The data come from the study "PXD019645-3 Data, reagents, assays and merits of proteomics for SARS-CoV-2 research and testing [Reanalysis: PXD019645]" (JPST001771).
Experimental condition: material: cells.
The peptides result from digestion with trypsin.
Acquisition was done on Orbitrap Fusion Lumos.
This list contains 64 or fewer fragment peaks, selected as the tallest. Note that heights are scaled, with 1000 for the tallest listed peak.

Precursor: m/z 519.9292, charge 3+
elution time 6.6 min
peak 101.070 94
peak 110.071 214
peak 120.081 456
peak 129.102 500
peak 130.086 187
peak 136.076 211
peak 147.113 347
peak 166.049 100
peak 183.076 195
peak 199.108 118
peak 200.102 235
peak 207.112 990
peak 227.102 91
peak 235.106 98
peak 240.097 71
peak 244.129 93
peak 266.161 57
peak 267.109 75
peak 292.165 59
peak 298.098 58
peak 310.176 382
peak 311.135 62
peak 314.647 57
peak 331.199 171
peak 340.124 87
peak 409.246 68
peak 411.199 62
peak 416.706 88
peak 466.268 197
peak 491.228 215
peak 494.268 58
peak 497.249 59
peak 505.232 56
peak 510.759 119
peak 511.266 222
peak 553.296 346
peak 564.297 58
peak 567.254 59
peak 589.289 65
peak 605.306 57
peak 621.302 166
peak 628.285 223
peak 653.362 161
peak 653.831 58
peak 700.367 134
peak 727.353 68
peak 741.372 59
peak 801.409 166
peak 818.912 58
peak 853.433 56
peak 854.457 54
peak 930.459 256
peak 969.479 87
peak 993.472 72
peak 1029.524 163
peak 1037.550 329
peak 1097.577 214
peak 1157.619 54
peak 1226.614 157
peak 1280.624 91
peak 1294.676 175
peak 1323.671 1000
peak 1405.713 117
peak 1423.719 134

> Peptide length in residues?
13 amino acid residues.

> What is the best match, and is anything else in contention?
- SFPEKDLLHC[Carbamidomethyl]PSK (prob. 0.99)

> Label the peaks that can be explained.
110.07 immonium H | 120.08 immonium F | 129.10 y1-H2O | 130.09 y1-NH3 | 147.11 y1 | 199.11 internal PE-CO | 207.11 a2 | 227.10 internal PE | 235.11 b2 | 244.13 internal KD | 298.10 internal HC[Carbamidomethyl] | 314.65 y5 2+ | 331.20 y3 | 491.23 y4 | 589.29 b5 | 605.31 y10-NH3 2+ | 628.29 y5 | 653.83 y11-NH3 2+ | 727.35 y12-NH3 2+ | 741.37 y6 | 854.46 y7 | 969.48 y8 | 1097.58 y9 | 1226.61 y10 | 1323.67 y11

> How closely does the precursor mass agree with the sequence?
We calculate m/z 519.9292, so the error is 0.0 ppm.

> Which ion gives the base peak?
The ion y11 accounts for m/z 1323.671: the last 11 residues (PEKDLLHCPSK), charge 1+.

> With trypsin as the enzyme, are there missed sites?
missed=1; after K5.

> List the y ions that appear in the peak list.
y1, y3, y4, y5, y6, y7, y8, y9, y10 and y11.